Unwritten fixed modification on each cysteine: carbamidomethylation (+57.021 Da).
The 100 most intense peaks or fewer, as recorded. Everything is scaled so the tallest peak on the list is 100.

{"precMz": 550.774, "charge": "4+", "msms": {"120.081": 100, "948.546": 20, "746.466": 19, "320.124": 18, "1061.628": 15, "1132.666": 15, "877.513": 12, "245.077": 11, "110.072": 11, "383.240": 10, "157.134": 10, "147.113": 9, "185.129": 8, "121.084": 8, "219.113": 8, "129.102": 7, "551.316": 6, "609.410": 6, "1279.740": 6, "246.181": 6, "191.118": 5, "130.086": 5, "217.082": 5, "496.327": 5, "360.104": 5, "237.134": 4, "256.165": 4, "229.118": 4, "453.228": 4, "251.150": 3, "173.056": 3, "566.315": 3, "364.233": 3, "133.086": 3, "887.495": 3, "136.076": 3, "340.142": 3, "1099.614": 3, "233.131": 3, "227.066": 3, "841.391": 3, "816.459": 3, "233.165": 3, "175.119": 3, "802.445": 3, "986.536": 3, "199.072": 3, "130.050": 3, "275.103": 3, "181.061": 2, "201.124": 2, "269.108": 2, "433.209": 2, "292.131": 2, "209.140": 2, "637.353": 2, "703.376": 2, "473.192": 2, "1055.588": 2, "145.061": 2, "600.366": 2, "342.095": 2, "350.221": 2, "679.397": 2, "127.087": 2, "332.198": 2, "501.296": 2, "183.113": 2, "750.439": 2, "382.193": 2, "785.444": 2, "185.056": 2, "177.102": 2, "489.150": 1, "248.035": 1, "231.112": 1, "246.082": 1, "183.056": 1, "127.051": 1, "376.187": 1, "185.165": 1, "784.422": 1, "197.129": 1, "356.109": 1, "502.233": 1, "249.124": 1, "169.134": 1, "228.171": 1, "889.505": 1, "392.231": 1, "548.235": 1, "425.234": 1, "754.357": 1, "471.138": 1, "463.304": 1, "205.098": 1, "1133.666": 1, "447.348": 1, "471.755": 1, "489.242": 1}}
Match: DGFLDEDEFALAMHLIHVK (secure)
Mods: none; Calculated monoisotopic mass: 2199.0670 Da; Cleavages seen: 15 of 18; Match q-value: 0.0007; Measured neutral mass: 2199.067 Da; Stretches of unproven order: D1-G2, E6-E8
Labelled peaks: 110.072: H immonium, 120.081: F immonium, 121.084: F immonium isotope, 129.102: y_1-H2O, 130.086: y_1-NH3, 145.061: a_2, 147.113: y_1, 157.134: int. AL-CO, 173.056: b_2, 177.102: int. GF-CO, 185.129: int. AL, 191.118: int. FA-CO, 201.124: int. LD-CO, 205.098: int. GF, 209.140: int. HV-CO, 217.082: int. DE-CO, 219.113: int. FA, 227.066: int. DE-H2O, 228.171: y_2-H2O, 229.118: int. LD, 237.134: int. HV, 245.077: int. DE, 246.082: int. DE isotope, 246.181: y_2, 251.150: int. HL, 256.165: int. ALA, 269.108: int. MH, 292.131: a_3, 320.124: b_3, 332.198: int. FAL, 340.142: int. AMH, 342.095: int. DED-H2O, 350.221: int. IHV, 360.104: int. DED, 364.233: int. HLI, 376.187: int. FLD, 382.193: int. MHL, 383.240: y_3, 433.209: b_4, 453.228: int. LAMH, 463.304: int. LIHV, 489.150: int. DEDE, 496.327: y_4, 501.296: int. HLIH, 548.235: b_5, 609.410: y_5, 746.466: y_6, 877.513: y_7, 948.546: y_8, 1061.628: y_9, 1132.666: y_10, 1133.666: y_10 isotope, 1279.740: y_11

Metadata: The study covers Spodoptera frugiperda and Trichoplusia ni. Digestion: trypsin. Charge deconvolution was applied to those fragments whose charge was readable.